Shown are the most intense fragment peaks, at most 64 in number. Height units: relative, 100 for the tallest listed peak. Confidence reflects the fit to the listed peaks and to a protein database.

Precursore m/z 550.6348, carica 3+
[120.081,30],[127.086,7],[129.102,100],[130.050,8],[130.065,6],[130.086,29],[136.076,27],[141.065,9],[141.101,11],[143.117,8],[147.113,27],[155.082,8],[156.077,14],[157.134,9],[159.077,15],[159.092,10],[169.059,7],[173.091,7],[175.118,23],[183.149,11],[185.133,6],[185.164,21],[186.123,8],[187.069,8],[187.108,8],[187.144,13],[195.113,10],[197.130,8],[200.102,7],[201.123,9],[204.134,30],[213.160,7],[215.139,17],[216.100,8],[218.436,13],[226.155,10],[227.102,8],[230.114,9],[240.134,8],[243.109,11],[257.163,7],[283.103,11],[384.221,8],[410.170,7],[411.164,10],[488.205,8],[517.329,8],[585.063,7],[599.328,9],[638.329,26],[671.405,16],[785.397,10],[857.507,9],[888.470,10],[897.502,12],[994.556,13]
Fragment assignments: 129.10 -> y1-H2O, 130.09 -> y1-NH3, 147.11 -> y1, 638.33 -> b6-H2O, 671.41 -> y7, 159.08 -> a2, 994.56 -> y10, 187.14 -> y3^2+, 897.50 -> y9, 283.10 -> b3-H2O, 411.16 -> b4-H2O, 517.33 -> y5, 187.07 -> b2, 169.06 -> b2-H2O
Suggested sequence: EGNQKVPPEGPSGLLK (prob. 90%)
PTMs: none
Molecular formula: C72H120N20O24
Precursor error: +2.5 ppm
Intensity explained: 39%
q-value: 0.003
Observed mass: 1648.883 Da
Peptide ends: one end was not made by the enzyme

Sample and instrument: Experimental condition: material: conidial surface peptides (trypsin shaving); medium: potato dextrose agar. Cleaved with trypsin. Recorded on Q Exactive HF.